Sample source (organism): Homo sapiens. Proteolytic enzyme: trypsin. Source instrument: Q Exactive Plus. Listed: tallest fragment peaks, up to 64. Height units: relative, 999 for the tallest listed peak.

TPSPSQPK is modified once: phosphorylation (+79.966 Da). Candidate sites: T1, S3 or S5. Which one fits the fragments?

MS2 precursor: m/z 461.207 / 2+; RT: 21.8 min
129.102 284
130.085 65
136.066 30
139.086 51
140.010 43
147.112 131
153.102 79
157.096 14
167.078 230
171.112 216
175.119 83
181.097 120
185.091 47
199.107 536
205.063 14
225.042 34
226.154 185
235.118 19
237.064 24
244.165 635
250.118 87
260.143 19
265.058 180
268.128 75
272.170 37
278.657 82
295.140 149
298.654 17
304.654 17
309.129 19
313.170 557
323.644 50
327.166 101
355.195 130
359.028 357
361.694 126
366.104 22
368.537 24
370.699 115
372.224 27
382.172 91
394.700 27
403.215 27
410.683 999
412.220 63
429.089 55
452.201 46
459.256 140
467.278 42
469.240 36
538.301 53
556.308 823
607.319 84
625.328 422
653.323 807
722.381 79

The modification sits at S3, so the peptide is TPS[+79.9663]PSQPK. b2 at 199.107 and y7 2+ at 410.683 can be explained by S3 but not by T1. For y5 2+ at 278.657, y4 at 459.256 and y5 at 556.308, S3 gives a match and placement on S5 gives none.

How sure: 99%
Fragment matches: 147.112 y1, 244.165 y2, 372.224 y3, 459.256 y4, 556.308 y5, 278.657 y5 2+, 410.683 y7 2+, 199.107 b2, 366.104 b3, 129.102 y1-H2O, 130.085 y1-NH3, 226.154 y2-H2O, 355.195 y3-NH3, 538.301 y5-H2O, 625.328 y6-H3PO4, 313.170 y6-H3PO4 2+, 722.381 y7-H3PO4, 361.694 y7-H3PO4 2+, 181.097 b2-H2O, 268.128 b3-H3PO4, 171.112 a2, 412.220 precursor-H3PO4 2+, 452.201 precursor-H2O 2+, 157.096 int. PS-CO, 185.091 int. PS, 237.064 int. PS[+79.9663]-CO, 265.058 int. PS[+79.9663]